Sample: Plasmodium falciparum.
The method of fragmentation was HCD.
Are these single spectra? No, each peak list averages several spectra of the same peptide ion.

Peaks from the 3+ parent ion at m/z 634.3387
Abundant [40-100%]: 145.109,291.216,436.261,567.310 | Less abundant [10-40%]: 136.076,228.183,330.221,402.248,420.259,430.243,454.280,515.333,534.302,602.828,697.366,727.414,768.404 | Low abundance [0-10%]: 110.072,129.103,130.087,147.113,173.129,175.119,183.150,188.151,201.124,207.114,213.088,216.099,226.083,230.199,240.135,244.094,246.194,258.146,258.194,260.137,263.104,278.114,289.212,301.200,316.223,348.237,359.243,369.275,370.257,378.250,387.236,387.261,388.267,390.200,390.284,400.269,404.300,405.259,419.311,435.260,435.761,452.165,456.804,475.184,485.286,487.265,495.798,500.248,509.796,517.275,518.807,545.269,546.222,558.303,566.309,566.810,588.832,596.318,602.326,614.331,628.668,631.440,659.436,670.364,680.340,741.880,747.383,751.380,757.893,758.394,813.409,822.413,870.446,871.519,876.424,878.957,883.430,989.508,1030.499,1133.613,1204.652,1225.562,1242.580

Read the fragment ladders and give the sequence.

In neutral form, the 3+ precursor at m/z 634.3387 has a mass of 1899.994 Da.

Reading the y ions from the C-terminus, with water plus a proton (19.018) as the start:
y1 291.216: +272.198 = K(+144.10)
y2 420.259: +129.043 = E
y3 534.302: +114.043 = N
y4 697.366: +163.064 = Y
y5 768.404: +71.038 = A
y6 883.430: +115.026 = D
y7 1030.499: +147.069 = F
y9 1242.580: +212.081 = tentatively D + P, order unknown
How far from the last y ion to MH+? 658.42 = an unread stretch

b series | from N-terminus | start H+ (1.007):
b1 258.194: +257.187 = L/I with the terminal +144.10
b2 387.236: +129.042 = E
b3 659.436: +272.200 = K(+144.10)
b5 871.519: +212.083 = tentatively D + P, order unknown
b7 1133.613: +262.094 = tentatively D + F, or M + M, order unknown
b8 1204.652: +71.039 = A

Result: [iTRAQ4plex]-LEK[iTRAQ4plex](212.083 Da)FDAYNEK[iTRAQ4plex], incomplete where a mass is shown. Each L may be isoleucine.

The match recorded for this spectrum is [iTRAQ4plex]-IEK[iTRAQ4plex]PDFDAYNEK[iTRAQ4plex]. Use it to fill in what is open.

212.083: PD, 212.080 by calculation
Peptide mass: 1899.994 Da (calculated).

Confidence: 99%
Fragment assignments: 436.261 = b5^2 | 291.216 = y1 | 567.310 = b7^2 | 145.109 = whole tag | 402.248 = y2-H2O | 136.076 = immonium Y | 534.302 = y3 | 420.259 = y2 | 768.404 = y5 | 602.828 = b8^2 | 697.366 = y4 | 330.221 = b3^2 | 1030.499 = y7 | 628.668 = p-NH3^3 | 659.436 = b3 | 517.275 = y3-NH3 | 230.199 = a1 | 258.194 = b1 | 1242.580 = y9 | 614.331 = internal EK[iTRAQ4plex]PD | 387.236 = b2 | 509.796 = b6^2 | 883.430 = y6 | 1133.613 = b7 | 213.088 = internal PD | 475.184 = internal PDFD | 485.286 = internal K[iTRAQ4plex]PD | 278.114 = internal YN | 871.519 = b5 | 758.394 = y10^2 13C | 757.893 = y10^2 | 558.303 = b7-H2O^2 | 822.413 = y11^2 | 370.257 = internal K[iTRAQ4plex]P | 359.243 = a2 | 263.104 = internal DF | 244.094 = internal NE | 631.440 = a3 | 813.409 = y11-H2O^2 | 226.083 = internal NE-H2O | 751.380 = y5-NH3 | 546.222 = internal PDFDA | 1225.562 = y9-NH3 | 1204.652 = b8 | 216.099 = internal NE-CO | 680.340 = y4-NH3